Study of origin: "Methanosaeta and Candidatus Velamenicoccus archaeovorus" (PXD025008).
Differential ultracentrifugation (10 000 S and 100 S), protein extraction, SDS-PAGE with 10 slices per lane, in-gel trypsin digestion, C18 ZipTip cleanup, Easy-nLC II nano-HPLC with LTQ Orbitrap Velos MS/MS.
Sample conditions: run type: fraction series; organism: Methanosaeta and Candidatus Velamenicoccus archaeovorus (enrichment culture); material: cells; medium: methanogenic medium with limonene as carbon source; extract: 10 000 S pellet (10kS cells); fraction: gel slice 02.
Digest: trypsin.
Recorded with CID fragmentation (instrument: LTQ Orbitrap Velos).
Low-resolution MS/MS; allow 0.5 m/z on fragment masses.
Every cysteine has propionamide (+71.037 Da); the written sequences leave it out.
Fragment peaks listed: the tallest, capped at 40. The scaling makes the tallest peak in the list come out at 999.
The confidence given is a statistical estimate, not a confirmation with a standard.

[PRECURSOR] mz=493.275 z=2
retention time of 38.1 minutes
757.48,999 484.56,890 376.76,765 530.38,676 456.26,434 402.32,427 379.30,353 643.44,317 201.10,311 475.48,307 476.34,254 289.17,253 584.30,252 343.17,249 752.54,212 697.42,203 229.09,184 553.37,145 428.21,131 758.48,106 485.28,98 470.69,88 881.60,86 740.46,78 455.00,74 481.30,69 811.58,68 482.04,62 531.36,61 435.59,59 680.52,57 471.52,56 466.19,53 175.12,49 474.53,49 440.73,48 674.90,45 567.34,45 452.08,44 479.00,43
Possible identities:
  DINLQINR (0.99)
PTMs: none; Formula: C41H72N14O14; Monoisotopic mass: 984.5352 Da; Share of listed intensity explained: 69%; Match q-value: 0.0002; Order not fixed by the main ion series: D1-I2
Matched peaks: y1 (175.12), a2 (201.10), b2 (229.09), y2 (289.17), b3 (343.17), y6++ (379.30), y3 (402.32), b4 (456.26), parent-H2O++ (484.56), y4 (530.38), y4 M+1 (531.36), b5-NH3 (567.34), b5 (584.30), y5 (643.44), b6-NH3 (680.52), b6 (697.42), y6-NH3 (740.46), y6 (757.48), y6 M+1 (758.48), b7 (811.58)